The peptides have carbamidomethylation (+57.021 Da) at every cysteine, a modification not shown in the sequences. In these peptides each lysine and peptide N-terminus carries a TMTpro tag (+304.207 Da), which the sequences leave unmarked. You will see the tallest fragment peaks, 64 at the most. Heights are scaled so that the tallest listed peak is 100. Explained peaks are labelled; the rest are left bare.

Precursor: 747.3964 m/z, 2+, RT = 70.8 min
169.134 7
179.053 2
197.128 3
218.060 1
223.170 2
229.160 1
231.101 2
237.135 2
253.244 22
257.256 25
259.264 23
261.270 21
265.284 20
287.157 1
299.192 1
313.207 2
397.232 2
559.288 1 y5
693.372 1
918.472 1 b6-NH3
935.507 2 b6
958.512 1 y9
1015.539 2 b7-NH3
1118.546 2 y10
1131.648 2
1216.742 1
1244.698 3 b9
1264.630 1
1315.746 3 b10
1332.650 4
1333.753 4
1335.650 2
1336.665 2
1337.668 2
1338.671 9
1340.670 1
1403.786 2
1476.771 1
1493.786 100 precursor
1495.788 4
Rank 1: ACGVSRPVIAC, 90%
Mods: only the fixed ones; Molecular formula: C56[13C]7H109N17[15N]2O18S2; Error: -2.2 ppm; Matched intensity: 40%; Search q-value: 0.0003; Precursor neutral mass: 1492.778 Da

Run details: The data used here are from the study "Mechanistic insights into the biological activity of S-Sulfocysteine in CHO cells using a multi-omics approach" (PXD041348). The sample under study is from Cricetulus griseus. Recorded for this sample: run type: fraction series; strain: CHO-K1 GS; material: cells; extract: tryptic peptides, high pH reversed-phase fraction; fraction: fraction 3. Protease for the digest: trypsin. Source instrument: timsTOF Pro.